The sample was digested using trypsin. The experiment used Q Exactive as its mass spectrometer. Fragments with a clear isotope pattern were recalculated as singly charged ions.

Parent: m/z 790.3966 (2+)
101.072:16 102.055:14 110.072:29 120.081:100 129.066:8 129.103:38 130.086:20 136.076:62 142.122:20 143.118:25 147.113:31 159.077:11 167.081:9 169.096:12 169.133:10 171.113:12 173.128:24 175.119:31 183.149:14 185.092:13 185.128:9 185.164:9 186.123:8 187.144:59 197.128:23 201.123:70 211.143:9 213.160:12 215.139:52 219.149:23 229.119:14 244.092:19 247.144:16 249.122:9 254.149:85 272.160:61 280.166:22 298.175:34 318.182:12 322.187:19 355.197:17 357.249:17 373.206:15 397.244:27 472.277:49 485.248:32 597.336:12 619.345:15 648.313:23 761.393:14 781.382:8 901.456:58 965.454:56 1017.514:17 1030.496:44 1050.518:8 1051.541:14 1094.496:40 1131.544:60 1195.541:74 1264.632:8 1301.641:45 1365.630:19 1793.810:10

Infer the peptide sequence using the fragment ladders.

Given a precursor m/z of 790.3966 and a charge of 2+, the neutral mass equals 1578.779 Da.

The y series goes from the C-terminus, and its starting value is water plus a proton (19.018):
y1 175.119: +156.101 = R
y2 322.187: +147.068 = F
y3 485.248: +163.061 = Y
y4 648.313: +163.065 = Y
y5 761.393: +113.080 = L/I
y7 965.454: +204.061 = perhaps G + M(+15.99) (order unknown)
y8 1094.496: +129.042 = E
y9 1195.541: +101.045 = T
Spacing between the final y ion and MH+: 384.24 = a gap, not read here

b series, read from the N-terminus, beginning at a proton (1.007):
b2 215.139: +214.132 = perhaps L/I + T (order unknown)
b3 272.160: +57.021 = G

The complement of y 1195.541 lies 113.09 from b 272.160: L/I

Reading, N- to C-terminus: {214.132}GLTE{204.061}LYYFR (unresolved stretches are given as masses). I and L are not distinguished.

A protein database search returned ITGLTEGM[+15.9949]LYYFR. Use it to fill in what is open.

The gap of 214.132 is IT, calculated 214.132.
The gap of 204.061 is GM[+15.9949], calculated 204.057.
Whole peptide: calculated 1578.775 Da, measured 1578.779.

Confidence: high
Annotated peaks: 102.055: imm. E | 120.081: imm. F | 136.076: imm. Y | 143.118: internal GL-CO | 159.077: internal TG | 171.113: internal GL | 175.119: y1 | 187.144: a2 | 197.128: b2-H2O | 215.139: b2 | 254.149: b3-H2O | 272.160: b3 | 322.187: y2 | 373.206: internal TGLT | 485.248: y3 | 648.313: y4 | 761.393: y5 | 781.382: precursor-H2O 2+ | 901.456: y7-CH4SO | 965.454: y7 | 1030.496: y8-CH4SO | 1094.496: y8 | 1131.544: y9-CH4SO | 1195.541: y9